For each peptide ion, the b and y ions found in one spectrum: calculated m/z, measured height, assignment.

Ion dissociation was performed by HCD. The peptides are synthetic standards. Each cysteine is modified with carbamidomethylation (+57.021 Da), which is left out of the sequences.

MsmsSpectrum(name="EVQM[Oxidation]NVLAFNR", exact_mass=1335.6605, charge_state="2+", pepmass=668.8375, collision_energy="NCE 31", peaks=[(175.119,17,"y1"),(229.118,11,"b2"),(289.162,17,"y2"),(357.177,6,"b3"),(436.230,33,"y3"),(490.753,2,"y8^2+"),(504.212,2,"b4"),(507.267,64,"y4"),(554.782,6,"y9^2+"),(604.316,2,"y10^2+"),(618.255,2,"b5"),(620.352,100,"y5"),(717.324,3,"b6"),(719.420,26,"y6"),(833.463,36,"y7"),(901.445,3,"b8"),(980.498,20,"y8"),(1108.557,6,"y9")])

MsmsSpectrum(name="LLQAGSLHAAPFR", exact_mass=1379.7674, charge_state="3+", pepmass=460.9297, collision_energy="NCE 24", peaks=[(175.119,5,"y1"),(227.175,30,"b2"),(349.690,3,"y6^2+"),(355.234,6,"b3"),(406.232,2,"y7^2+"),(419.240,6,"y3"),(449.748,3,"y8^2+"),(478.259,20,"y9^2+"),(490.277,5,"y4"),(513.778,47,"y10^2+"),(561.314,9,"y5"),(577.807,100,"y11^2+"),(634.349,27,"y12^2+"),(698.373,3,"y6")])

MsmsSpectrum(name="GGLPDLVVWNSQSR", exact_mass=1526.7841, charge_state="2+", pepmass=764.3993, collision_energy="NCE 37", peaks=[(175.119,36,"y1"),(228.134,13,"b3"),(325.187,4,"b4"),(477.242,14,"y4"),(591.284,30,"y5"),(777.364,94,"y6"),(876.432,100,"y7"),(975.501,66,"y8"),(1088.585,28,"y9"),(1203.612,19,"y10"),(1300.664,31,"y11")])

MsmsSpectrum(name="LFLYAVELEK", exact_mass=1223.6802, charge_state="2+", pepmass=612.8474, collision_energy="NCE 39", peaks=[(147.113,27,"y1"),(261.160,100,"b2"),(276.155,17,"y2"),(374.244,4,"b3"),(389.239,38,"y3"),(518.282,30,"y4"),(617.350,22,"y5"),(688.388,32,"y6"),(851.451,33,"y7"),(964.535,21,"y8"),(1111.603,4,"y9")])